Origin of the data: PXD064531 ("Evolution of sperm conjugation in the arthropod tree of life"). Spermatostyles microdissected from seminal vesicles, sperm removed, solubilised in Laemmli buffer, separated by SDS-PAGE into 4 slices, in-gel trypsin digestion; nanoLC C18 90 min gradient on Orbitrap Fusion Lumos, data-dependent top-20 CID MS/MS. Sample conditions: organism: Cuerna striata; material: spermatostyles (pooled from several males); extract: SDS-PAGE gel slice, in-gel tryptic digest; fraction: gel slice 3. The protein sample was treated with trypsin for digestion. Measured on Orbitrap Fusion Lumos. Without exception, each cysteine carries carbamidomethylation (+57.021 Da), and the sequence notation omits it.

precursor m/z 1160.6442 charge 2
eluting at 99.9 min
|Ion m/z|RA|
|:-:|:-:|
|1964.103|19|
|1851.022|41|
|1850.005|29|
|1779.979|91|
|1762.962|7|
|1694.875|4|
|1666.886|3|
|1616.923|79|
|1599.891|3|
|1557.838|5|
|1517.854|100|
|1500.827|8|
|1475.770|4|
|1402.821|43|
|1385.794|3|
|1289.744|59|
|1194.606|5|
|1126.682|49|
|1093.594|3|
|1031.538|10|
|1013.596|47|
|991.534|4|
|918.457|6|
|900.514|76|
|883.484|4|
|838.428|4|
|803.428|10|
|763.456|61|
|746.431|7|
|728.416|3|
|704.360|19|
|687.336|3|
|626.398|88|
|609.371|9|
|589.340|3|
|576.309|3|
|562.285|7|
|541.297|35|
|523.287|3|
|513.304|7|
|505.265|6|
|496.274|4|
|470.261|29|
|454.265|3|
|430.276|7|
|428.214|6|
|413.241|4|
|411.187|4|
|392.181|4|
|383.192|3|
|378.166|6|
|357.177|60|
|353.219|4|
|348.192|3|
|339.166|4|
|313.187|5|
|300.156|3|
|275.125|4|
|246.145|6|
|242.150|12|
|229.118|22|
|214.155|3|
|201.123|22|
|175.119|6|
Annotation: {"y13": 1517.854, "y15": 1779.979, "y6": 626.398, "y14": 1616.923, "y8": 900.514, "y7": 763.456, "b3": 357.177, "y11": 1289.744, "y10": 1126.682, "y9": 1013.596, "y12": 1402.821, "y16": 1851.022, "b5": 541.297, "b4": 470.261, "a2": 201.123, "b2": 229.118, "y17": 1964.103, "b6": 704.360, "internal LQ": 242.150, "b9": 1031.538, "b7": 803.428, "y6-NH3": 609.371, "y13-NH3": 1500.827, "y15-NH3": 1762.962, "y7-NH3": 746.431, "y4": 430.276, "a5": 513.304, "b8": 918.457, "internal YVD": 378.166, "y1": 175.119, "internal DLYL": 505.265, "internal QLA": 313.187, "b13": 1557.838, "b10": 1194.606, "internal PVGV": 353.219, "b14": 1694.875, "internal HH": 275.125, "y8-NH3": 883.484, "internal DLY": 392.181, "b3-H2O": 339.166, "y12-NH3": 1385.794, "b5-H2O": 523.287, "y14-NH3": 1599.891, "internal LAY": 348.192, "a14": 1666.886, "b6-NH3": 687.336, "internal LQ-CO": 214.155}
Plausible peptides: {"DLQLAYVDLYLIHHPVGVVR": "firm, 99%"}
Modified residues: none
Formula: C109H170N28O28
Monoisotopic mass: 2319.2739 Da
Source protein: NADP-dependent oxidoreductase domain-containing protein (g.36223, A0A1B6FRX0)
Residues: 106-125
Precursor neutral mass: 2319.274 Da
Order not fixed by the main ion series: D1-L2, P15-V16, G17-V19